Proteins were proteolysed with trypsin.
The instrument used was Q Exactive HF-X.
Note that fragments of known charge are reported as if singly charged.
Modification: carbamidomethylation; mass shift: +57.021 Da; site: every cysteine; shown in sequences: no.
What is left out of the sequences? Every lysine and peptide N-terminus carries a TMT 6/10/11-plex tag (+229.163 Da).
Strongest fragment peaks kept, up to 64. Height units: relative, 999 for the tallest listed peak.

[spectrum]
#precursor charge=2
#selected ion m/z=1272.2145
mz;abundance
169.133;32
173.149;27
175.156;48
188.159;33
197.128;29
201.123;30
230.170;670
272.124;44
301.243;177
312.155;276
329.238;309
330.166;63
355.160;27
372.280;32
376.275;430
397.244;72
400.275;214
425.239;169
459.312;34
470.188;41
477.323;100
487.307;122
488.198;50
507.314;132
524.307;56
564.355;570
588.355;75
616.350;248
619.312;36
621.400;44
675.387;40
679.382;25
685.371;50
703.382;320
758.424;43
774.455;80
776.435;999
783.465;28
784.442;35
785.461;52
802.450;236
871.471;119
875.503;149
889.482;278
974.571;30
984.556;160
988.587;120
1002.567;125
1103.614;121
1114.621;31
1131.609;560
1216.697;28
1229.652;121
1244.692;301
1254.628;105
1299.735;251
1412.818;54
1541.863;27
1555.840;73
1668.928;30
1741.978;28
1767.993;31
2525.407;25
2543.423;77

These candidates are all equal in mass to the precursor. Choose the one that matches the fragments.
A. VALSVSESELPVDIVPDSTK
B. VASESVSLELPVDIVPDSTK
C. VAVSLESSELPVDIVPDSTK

B
The counts of b and y ions that match are 19 for A, 25 for B and 19 for C.

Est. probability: 99%
Peaks accounted for: 169.13 [internal PV-CO], 197.13 [internal PV], 201.12 [internal SL], 230.17 [whole tag], 301.24 [a1+], 312.16 [internal PVD], 329.24 [b1+], 330.17 [internal SLE], 372.28 [a2+], 376.28 [y1+], 400.28 [b2+], 425.24 [internal LPVD], 459.31 [a3+], 477.32 [y2+], 487.31 [b3+], 524.31 [internal PVDIV], 564.36 [y3+], 588.36 [a4+], 616.35 [b4+], 675.39 [a5+], 679.38 [y4+], 685.37 [b5-H2O+], 703.38 [b5+], 758.42 [y5-H2O+], 774.46 [a6+], 776.44 [y5+], 784.44 [b6-H2O+], 802.45 [b6+], 871.47 [b7-H2O+], 875.50 [y6+], 889.48 [b7+], 974.57 [a8+], 984.56 [b8-H2O+], 988.59 [y7+], 1002.57 [b8+], 1103.61 [y8+], 1131.61 [b9+], 1216.70 [a10+], 1244.69 [b10+], 1299.74 [y10+], 1412.82 [y11+], 1541.86 [y12+], 1555.84 [b13+], 1668.93 [b14+], 1741.98 [y14+], 1767.99 [b15+], 2543.42 [precursor+]